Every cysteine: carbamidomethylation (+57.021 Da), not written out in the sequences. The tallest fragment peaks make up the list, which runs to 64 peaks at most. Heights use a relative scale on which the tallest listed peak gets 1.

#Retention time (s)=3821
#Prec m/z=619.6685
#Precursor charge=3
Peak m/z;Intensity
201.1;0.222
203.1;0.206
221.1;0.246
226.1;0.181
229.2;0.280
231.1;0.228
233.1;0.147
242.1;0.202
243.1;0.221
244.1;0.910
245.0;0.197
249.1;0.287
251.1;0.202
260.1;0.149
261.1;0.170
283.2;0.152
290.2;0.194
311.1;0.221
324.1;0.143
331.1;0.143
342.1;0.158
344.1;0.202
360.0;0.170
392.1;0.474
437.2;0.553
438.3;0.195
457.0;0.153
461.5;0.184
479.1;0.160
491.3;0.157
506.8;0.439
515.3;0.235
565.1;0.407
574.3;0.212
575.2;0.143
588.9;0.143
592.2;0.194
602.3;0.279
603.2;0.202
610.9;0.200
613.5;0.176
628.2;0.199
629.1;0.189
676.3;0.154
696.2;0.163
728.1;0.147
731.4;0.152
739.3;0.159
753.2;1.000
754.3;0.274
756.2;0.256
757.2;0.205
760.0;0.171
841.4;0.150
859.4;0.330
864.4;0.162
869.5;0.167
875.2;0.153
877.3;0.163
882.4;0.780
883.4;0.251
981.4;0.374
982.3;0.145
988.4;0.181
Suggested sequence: TEDDLTAEILQLTGIPK (50%) or TEDDITAEILQLTGIPK (50%)
These differ only by I and L, which have the same mass.
Precursor neutral mass: 1855.984 Da
Peak assignments (best match): 244.1 = y2; 515.3 = y5; 231.1 = b2; 574.3 = b5; 203.1 = a2; 226.1 = y2-H2O; 988.4 = b9; 869.5 = y8 or y16-H2O^2

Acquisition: Sample from Bacillus subtilis subsp. subtilis NCIB 3610 = ATCC 6051 = DSM 10. The sample: strain: NCIB 3610; material: pellicle biofilm cells; time: 28 h. Enzyme: trypsin. Fragmentation method: HCD. Fragment m/z values are accurate only to about 0.5.